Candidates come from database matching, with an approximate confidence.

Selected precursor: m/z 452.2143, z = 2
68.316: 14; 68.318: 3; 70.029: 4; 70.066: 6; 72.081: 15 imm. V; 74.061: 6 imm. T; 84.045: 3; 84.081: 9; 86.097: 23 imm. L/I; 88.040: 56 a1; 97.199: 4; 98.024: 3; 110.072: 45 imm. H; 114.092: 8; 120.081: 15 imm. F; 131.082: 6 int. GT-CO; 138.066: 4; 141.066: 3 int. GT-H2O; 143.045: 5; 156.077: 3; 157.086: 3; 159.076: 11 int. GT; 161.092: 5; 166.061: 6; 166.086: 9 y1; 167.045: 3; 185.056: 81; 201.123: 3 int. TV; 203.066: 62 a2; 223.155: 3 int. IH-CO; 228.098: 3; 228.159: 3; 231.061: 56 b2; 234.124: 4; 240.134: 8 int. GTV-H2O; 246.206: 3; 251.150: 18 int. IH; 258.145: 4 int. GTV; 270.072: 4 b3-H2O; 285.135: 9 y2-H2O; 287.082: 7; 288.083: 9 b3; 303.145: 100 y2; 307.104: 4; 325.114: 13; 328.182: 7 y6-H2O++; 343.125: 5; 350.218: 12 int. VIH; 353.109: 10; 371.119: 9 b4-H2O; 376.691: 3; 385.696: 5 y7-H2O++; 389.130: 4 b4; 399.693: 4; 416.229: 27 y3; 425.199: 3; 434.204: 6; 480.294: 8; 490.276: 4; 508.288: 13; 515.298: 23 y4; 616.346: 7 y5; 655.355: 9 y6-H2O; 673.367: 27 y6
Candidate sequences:
1. DDGTVIHF 99%
Mods: none; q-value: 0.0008; Taxon: Caenorhabditis elegans; Observed mass: 902.414 Da; Cleavage: one end was not made by the enzyme

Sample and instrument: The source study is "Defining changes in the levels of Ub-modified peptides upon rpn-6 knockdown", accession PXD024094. Sample: Caenorhabditis elegans. Sample conditions: material: whole worms; genotype: wild type; time: day 5 of adulthood; extract: diGly (K-ε-GG) peptide enrichment; treatment: rpn-6 RNAi. Protease: trypsin. Fragmentation by HCD; spectra measured on Q Exactive HF.